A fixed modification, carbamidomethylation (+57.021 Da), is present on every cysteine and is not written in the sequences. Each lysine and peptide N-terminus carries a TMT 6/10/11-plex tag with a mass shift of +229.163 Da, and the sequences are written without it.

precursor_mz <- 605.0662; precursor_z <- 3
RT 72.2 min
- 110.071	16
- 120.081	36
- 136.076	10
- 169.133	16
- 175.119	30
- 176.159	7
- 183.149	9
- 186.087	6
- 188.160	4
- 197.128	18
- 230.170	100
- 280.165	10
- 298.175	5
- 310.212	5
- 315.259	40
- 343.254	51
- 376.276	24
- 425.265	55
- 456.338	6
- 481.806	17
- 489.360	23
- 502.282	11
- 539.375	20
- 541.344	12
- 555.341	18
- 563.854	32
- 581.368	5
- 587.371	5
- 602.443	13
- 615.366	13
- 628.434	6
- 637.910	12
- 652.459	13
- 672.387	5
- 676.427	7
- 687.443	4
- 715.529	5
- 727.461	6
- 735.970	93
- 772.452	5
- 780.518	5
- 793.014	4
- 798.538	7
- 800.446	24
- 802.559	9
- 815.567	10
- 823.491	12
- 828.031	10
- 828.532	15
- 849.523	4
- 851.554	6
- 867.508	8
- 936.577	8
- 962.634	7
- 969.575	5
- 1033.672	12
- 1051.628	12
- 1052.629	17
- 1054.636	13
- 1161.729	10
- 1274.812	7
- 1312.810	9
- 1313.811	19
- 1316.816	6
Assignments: 175.119 = y1 +R, 815.567 = y5, 962.634 = y6 +F, 1033.672 = y7 +A, 1161.729 = y8 +Q, 581.368 = y8(2+), 1274.812 = y9 +I, 637.910 = y9(2+), 687.443 = y10(2+) +V, 735.970 = y11(2+) +P, 343.254 = b1 +I, 539.375 = b3 +PV, 652.459 = b4 +I, 780.518 = b5 +Q, 851.554 = b6 +A, 628.434 = y3-17, 798.538 = y5-17, 727.461 = y11-17(2+), 315.259 = a1, 310.212 = PVI internal, 120.081 = Imm-F, 230.170 = whole tag
Candidates, best first:
1. IPVIQAFGILKR (99%)
Chemical formula: C81[13C]8H151N19[15N]2O18 | Calculated monoisotopic mass: 1812.1755 Da | Backbone bonds with an ion: 8 of 11 | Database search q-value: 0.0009 | Organism: Mus musculus | Observed mass: 1812.177 Da | Specificity: one end was not made by the enzyme

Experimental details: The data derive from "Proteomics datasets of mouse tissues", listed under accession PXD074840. Source organism: Mus musculus. The sample: strain: C57BL/6N; sex: male and female mixed in TMT set. Proteins were digested with trypsin. Measured on Orbitrap Exploris 240 (HCD).